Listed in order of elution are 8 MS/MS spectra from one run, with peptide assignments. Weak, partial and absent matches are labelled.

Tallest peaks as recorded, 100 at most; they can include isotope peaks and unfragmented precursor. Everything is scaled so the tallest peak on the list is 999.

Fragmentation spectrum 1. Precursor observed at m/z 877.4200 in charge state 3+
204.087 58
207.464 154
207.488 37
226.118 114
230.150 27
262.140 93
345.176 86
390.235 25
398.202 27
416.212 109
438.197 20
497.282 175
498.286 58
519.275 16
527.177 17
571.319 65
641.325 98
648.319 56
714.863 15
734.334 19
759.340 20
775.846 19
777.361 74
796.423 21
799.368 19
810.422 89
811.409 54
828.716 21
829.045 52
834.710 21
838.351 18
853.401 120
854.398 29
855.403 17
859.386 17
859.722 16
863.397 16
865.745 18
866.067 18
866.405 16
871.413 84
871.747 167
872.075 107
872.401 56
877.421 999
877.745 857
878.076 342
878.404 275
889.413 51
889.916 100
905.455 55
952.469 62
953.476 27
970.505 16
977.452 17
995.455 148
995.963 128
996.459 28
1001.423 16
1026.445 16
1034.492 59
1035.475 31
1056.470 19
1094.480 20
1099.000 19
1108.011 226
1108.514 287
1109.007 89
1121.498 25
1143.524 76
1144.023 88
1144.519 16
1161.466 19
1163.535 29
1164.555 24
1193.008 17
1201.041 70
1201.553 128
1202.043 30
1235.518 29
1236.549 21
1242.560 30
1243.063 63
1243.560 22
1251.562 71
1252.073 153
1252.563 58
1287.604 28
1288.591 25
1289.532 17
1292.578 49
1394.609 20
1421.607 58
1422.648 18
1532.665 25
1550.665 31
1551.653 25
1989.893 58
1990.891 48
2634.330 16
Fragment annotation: 226.118 -> int. PQ | 230.150 -> b2 | 262.140 -> y2 | 345.176 -> b3 | 390.235 -> y3 | 398.202 -> b4-H2O | 416.212 -> b4 | 438.197 -> int. PQPD | 519.275 -> y4 | 641.325 -> b6 | 648.319 -> y5 | 734.334 -> b13²⁺ | 759.340 -> y6-H2O | 775.846 -> y12²⁺ | 777.361 -> y6 | 834.710 -> y21³⁺ | 853.401 -> b8 | 854.398 -> b8+i | 855.403 -> b8+2i | 863.397 -> b15²⁺ | 871.413 -> prec-H2O³⁺ | 871.747 -> prec-NH3³⁺ | 872.075 -> prec-NH3³⁺+i | 889.413 -> y14²⁺ | 889.916 -> y14²⁺+i | 905.455 -> y7 | 952.469 -> b9 | 953.476 -> b9+i | 995.455 -> y16²⁺ | 995.963 -> y16²⁺+i | 996.459 -> y16²⁺+2i | 1034.492 -> y8 | 1056.470 -> b18²⁺ | 1099.000 -> y18-H2O²⁺ | 1108.011 -> y18²⁺ | 1108.514 -> y18²⁺+i | 1109.007 -> y18²⁺+2i | 1143.524 -> y19²⁺ | 1144.023 -> y19²⁺+i | 1144.519 -> y19²⁺+2i | 1163.535 -> y9 | 1201.041 -> y20²⁺ | 1242.560 -> b21²⁺ | 1243.063 -> y21-NH3²⁺ | 1243.560 -> y21-NH3²⁺+i | 1251.562 -> y21²⁺ | 1252.073 -> y21²⁺+i | 1292.578 -> y10 | 1421.607 -> y11 | 1532.665 -> y12-H2O | 1550.665 -> y12 | 1989.893 -> y16 | 1990.891 -> y16+i
Peptide call: KTDAPQPDVKEEEEEKEEEKDK 99%

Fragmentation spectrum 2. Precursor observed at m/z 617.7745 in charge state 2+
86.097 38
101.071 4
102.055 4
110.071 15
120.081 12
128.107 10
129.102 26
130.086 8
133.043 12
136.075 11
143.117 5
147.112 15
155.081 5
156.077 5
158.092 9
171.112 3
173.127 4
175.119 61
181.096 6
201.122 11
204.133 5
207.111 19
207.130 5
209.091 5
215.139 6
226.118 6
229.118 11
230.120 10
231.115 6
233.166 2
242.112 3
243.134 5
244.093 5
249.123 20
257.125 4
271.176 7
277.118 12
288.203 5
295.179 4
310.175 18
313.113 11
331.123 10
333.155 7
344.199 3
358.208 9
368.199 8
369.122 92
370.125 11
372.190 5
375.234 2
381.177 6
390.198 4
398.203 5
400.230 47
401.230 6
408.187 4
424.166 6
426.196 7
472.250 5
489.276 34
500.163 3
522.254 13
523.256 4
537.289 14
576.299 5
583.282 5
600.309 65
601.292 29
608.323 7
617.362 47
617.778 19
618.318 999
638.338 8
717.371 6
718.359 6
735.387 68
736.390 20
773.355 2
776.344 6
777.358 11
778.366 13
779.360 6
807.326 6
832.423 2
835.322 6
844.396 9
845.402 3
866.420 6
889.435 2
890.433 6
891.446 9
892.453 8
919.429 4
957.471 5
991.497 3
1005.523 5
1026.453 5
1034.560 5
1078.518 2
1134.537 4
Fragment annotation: 101.071 -> imm Q | 110.071 -> imm H | 133.043 -> imm C(cam) | 158.092 -> y1-NH3 | 175.119 -> y1 | 181.096 -> a2 | 209.091 -> b2 | 368.199 -> y6²⁺ | 369.122 -> b3 | 370.125 -> b3+i | 400.230 -> y3 | 401.230 -> y3+i | 500.163 -> b4 | 537.289 -> y4 | 617.778 -> prec²⁺ | 638.338 -> y5 | 717.371 -> y6-H2O | 718.359 -> y6-NH3 | 735.387 -> y6 | 736.390 -> y6+i | 807.326 -> a7 | 835.322 -> b7 | 866.420 -> y7 | 1026.453 -> y8
Peptide call: [Gln->pyro-Glu]-QPC[Carbamidomethyl]MPTHPQR 99%

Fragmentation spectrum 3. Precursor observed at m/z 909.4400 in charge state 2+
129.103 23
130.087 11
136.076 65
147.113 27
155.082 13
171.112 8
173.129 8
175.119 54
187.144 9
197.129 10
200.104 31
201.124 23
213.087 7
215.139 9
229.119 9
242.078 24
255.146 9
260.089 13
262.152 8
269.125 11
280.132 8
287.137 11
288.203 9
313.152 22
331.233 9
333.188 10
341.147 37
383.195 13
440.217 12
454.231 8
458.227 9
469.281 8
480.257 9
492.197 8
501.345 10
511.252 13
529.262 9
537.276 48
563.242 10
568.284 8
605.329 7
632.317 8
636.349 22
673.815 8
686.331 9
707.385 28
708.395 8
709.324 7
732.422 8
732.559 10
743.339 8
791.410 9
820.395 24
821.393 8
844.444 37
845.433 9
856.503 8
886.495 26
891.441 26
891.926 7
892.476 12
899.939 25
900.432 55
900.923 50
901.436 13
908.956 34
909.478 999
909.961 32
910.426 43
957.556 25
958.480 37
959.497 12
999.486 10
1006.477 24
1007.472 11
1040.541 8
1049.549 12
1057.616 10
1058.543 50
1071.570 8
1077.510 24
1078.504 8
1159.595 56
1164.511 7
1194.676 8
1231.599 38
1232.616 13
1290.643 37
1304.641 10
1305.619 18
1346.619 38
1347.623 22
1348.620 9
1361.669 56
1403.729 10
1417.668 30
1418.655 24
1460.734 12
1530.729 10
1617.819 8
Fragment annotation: 175.119 -> y1 | 200.104 -> b2 | 262.152 -> y2 | 269.125 -> b3-H2O | 287.137 -> b3 | 333.188 -> y3 | 383.195 -> b4-NH3 | 454.231 -> b5-NH3 | 480.257 -> y4 | 537.276 -> y5 | 568.284 -> b6-H2O | 636.349 -> y6 | 673.815 -> y12²⁺ | 707.385 -> y7 | 708.395 -> y7+i | 709.324 -> y13²⁺ | 844.444 -> y8 | 899.939 -> prec-H2O²⁺ | 900.432 -> prec-NH3²⁺ | 958.480 -> y9 | 1071.570 -> y10 | 1164.511 -> b11-NH3 | 1231.599 -> y11 | 1346.619 -> y12 | 1347.623 -> y12+i | 1348.620 -> y12+2i | 1417.668 -> y13 | 1530.729 -> y14
Peptide call: QASLADC[Carbamidomethyl]LNHAVGFASR picked at isotope +1 90%

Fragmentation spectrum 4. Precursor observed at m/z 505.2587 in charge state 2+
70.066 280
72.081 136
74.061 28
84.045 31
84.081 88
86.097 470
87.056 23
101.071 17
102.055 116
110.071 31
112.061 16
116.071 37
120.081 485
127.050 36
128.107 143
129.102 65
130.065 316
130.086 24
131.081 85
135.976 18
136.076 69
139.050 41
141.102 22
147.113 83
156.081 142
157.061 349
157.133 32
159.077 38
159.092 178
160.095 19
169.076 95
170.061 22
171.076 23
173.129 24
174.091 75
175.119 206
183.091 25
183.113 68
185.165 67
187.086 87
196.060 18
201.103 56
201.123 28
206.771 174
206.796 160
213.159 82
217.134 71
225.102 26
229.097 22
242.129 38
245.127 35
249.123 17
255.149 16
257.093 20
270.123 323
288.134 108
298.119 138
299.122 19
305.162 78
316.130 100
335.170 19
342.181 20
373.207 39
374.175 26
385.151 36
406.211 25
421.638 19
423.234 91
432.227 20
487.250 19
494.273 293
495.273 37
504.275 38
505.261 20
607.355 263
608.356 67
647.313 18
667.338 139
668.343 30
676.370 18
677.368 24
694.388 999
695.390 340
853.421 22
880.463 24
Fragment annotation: 74.061 -> imm T | 86.097 -> imm L/I | 102.055 -> a1 | 120.081 -> imm F | 159.092 -> imm W | 160.095 -> imm W+i | 173.129 -> int. SL-CO | 175.119 -> y1 | 183.113 -> int. SL-H2O | 201.123 -> int. SL | 249.123 -> int. TF | 288.134 -> a2 | 298.119 -> b2-H2O | 299.122 -> b2-H2O+i | 305.162 -> y2-NH3 | 316.130 -> b2 | 373.207 -> int. SLAT | 385.151 -> b3-H2O | 406.211 -> y3-NH3 | 423.234 -> y3 | 432.227 -> y7-NH3²⁺ | 494.273 -> y4 | 495.273 -> y4+i | 505.261 -> prec²⁺ | 607.355 -> y5 | 608.356 -> y5+i | 676.370 -> y6-H2O | 677.368 -> y6-NH3 | 694.388 -> y6 | 695.390 -> y6+i | 880.463 -> y7
Peptide call: [Acetyl]-SWSLATFR 99%

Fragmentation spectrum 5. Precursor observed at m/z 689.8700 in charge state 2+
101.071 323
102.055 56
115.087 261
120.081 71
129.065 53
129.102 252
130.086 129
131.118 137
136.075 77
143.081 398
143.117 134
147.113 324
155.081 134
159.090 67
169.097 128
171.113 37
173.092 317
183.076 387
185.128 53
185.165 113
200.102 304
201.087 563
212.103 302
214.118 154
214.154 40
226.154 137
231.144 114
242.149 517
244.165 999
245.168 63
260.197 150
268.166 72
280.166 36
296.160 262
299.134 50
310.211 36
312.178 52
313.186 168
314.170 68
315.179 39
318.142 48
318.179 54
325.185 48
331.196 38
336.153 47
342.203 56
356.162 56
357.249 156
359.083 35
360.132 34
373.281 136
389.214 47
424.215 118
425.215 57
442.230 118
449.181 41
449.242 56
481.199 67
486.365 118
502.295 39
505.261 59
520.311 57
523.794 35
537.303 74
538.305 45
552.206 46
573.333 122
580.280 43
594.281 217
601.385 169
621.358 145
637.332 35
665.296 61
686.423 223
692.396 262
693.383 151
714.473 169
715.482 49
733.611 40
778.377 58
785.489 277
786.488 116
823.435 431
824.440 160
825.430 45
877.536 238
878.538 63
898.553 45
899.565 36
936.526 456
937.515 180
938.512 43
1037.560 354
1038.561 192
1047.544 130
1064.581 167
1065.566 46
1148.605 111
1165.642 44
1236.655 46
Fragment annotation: 101.071 -> imm Q | 102.055 -> a1 | 129.102 -> y1-H2O | 130.086 -> y1-NH3 | 136.075 -> imm Y | 147.113 -> y1 | 173.092 -> a2 | 183.076 -> b2-H2O | 201.087 -> b2 | 226.154 -> y2-H2O | 244.165 -> y2 | 245.168 -> y2+i | 296.160 -> b3-H2O | 313.186 -> int. ALQ | 314.170 -> b3 | 318.142 -> int. ATY-H2O | 336.153 -> int. ATY | 357.249 -> y3 | 424.215 -> b4-H2O | 425.215 -> b4-H2O+i | 442.230 -> b4 | 449.242 -> int. ATYL | 520.311 -> y4 | 523.794 -> y9-H2O²⁺ | 537.303 -> b5-H2O | 538.305 -> b5-H2O+i | 621.358 -> y5 | 692.396 -> y6 | 823.435 -> y7 | 824.440 -> y7+i | 936.526 -> y8 | 1047.544 -> y9-NH3 | 1064.581 -> y9
Peptide call: EALQLMATYLPK picked at isotope +1 90%

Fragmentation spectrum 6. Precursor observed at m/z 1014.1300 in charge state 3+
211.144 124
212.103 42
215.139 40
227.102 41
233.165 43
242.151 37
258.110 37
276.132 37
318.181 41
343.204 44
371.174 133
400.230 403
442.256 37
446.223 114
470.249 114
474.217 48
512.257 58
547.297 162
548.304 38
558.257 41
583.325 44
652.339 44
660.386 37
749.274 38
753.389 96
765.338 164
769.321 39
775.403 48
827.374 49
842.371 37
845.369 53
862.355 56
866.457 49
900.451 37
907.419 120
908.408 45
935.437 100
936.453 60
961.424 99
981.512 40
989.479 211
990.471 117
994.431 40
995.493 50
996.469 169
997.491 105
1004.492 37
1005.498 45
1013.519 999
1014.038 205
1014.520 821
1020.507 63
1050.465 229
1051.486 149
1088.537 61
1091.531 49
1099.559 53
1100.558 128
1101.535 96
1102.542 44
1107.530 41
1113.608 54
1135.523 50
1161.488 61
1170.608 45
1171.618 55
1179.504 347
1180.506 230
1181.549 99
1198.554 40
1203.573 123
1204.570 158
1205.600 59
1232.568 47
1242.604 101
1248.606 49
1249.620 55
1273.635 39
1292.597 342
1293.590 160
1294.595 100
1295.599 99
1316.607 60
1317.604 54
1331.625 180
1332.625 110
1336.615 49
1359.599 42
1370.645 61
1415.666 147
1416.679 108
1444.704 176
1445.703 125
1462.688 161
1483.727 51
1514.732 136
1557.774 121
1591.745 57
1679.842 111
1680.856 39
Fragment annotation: 318.181 -> int. LFG | 343.204 -> y3 | 400.230 -> y4 | 446.223 -> a5 | 474.217 -> b5 | 547.297 -> y5 | 548.304 -> y5+i | 660.386 -> y6 | 749.274 -> b7 | 775.403 -> y7 | 862.355 -> b8 | 935.437 -> y8 | 961.424 -> b9 | 996.469 -> y18²⁺ | 1050.465 -> y9 | 1161.488 -> y10-H2O | 1179.504 -> y10 | 1180.506 -> y10+i | 1203.573 -> y22²⁺ | 1292.597 -> y11 | 1293.590 -> y11+i | 1294.595 -> y11+2i | 1295.599 -> y11+3i | 1331.625 -> y24-NH3²⁺ | 1359.599 -> b13-H2O | 1444.704 -> y13-H2O | 1445.703 -> y13-H2O+i | 1462.688 -> y13 | 1591.745 -> y14
Peptide call: ASSDLC[Carbamidomethyl]DLVSNQSAEGLLEDC[Carbamidomethyl]DLFGPAR picked at isotope +1 85%

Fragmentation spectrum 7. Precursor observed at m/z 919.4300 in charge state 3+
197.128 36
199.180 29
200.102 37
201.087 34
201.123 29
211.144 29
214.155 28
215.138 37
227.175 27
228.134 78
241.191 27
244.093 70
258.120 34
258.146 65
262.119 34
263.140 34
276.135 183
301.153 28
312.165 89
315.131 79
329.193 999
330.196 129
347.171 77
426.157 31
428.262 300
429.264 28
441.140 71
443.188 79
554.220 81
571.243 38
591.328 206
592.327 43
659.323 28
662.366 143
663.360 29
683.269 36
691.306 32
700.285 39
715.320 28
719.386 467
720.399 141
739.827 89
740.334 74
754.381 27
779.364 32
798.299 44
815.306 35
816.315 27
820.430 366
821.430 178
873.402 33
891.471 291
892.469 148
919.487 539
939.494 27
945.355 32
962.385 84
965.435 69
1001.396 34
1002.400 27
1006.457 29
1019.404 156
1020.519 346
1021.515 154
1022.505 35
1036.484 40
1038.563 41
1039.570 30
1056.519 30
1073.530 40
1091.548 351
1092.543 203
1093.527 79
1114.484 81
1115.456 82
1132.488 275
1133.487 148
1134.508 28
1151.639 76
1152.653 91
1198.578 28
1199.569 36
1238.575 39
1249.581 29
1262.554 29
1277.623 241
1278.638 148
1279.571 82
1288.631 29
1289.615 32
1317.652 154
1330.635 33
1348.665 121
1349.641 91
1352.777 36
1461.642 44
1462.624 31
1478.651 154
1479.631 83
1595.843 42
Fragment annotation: 197.128 -> int. VP | 200.102 -> int. AQ | 201.087 -> int. AE | 244.093 -> b2 | 263.140 -> int. YV | 276.135 -> int. FQ | 301.153 -> int. ATGA | 312.165 -> y3-NH3 | 315.131 -> b3 | 329.193 -> y3 | 330.196 -> y3+i | 347.171 -> int. FQA | 426.157 -> b4-NH3 | 428.262 -> y4 | 429.264 -> y4+i | 443.188 -> b4 | 554.220 -> b5-NH3 | 571.243 -> b5 | 591.328 -> y5 | 592.327 -> y5+i | 662.366 -> y6 | 683.269 -> b6-NH3 | 700.285 -> b6 | 719.386 -> y7 | 798.299 -> b7-NH3 | 815.306 -> b7 | 816.315 -> b7+i | 820.430 -> y8 | 821.430 -> y8+i | 891.471 -> y9 | 892.469 -> y9+i | 945.355 -> b8-NH3 | 962.385 -> b8 | 1001.396 -> b9-H2O | 1002.400 -> b9-H2O+i | 1019.404 -> b9 | 1020.519 -> y10 | 1021.515 -> y10+i | 1073.530 -> y11-H2O | 1091.548 -> y11 | 1092.543 -> y11+i | 1114.484 -> b10-H2O | 1115.456 -> b10-NH3 | 1132.488 -> b10 | 1133.487 -> b10+i | 1277.623 -> y12 | 1279.571 -> b11 | 1330.635 -> y13-H2O | 1348.665 -> y13 | 1461.642 -> b13-NH3 | 1478.651 -> b13
Peptide call: QDAQQEDFGIFQAWAEATGAYVPGR picked at isotope +1 90%

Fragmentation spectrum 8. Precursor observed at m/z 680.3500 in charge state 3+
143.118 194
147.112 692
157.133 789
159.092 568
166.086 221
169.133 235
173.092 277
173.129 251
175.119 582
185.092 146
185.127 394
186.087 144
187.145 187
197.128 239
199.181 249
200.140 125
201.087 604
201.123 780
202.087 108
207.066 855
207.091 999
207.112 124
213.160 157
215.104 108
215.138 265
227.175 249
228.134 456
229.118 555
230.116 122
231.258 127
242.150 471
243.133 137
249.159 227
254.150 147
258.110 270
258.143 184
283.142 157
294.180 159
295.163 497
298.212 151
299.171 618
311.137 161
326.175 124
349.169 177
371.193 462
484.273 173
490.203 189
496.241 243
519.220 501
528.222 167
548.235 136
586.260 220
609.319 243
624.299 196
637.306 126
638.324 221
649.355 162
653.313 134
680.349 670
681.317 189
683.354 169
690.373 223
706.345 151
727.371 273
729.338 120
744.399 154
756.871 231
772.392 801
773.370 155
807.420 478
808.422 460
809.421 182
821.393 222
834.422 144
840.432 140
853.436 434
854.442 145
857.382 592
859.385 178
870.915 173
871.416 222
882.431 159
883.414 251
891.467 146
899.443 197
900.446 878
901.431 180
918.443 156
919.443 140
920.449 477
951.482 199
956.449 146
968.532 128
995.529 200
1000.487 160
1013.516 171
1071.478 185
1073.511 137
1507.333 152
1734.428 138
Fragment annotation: 147.112 -> y1 | 157.133 -> a2 | 166.086 -> y3-H2O²⁺ | 185.127 -> b2 | 299.171 -> b3 | 349.169 -> y3 | 371.193 -> int. Q[Deamidated]IQ | 496.241 -> y4 | 609.319 -> y5 | 680.349 -> prec³⁺ | 727.371 -> b7 | 772.392 -> y6 | 840.432 -> b8 | 882.431 -> y7-H2O | 883.414 -> y7-NH3 | 900.446 -> y7 | 995.529 -> y8-H2O | 1013.516 -> y8
Peptide call: ALNIAEDLGQ[Deamidated]IQYLFSDK 45%; else ALNIAEDLGQIQYLFSDK picked at isotope +1 40%; else ALNIAEDLGQ[Deamidated]IQYIFSDK 5%

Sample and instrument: The sample was obtained from Homo sapiens. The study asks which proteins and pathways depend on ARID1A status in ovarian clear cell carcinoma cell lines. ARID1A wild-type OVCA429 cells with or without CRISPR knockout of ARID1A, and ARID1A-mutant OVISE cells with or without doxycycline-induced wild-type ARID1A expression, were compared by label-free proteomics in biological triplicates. The proteins underwent trypsin digestion. Fragmentation | HCD.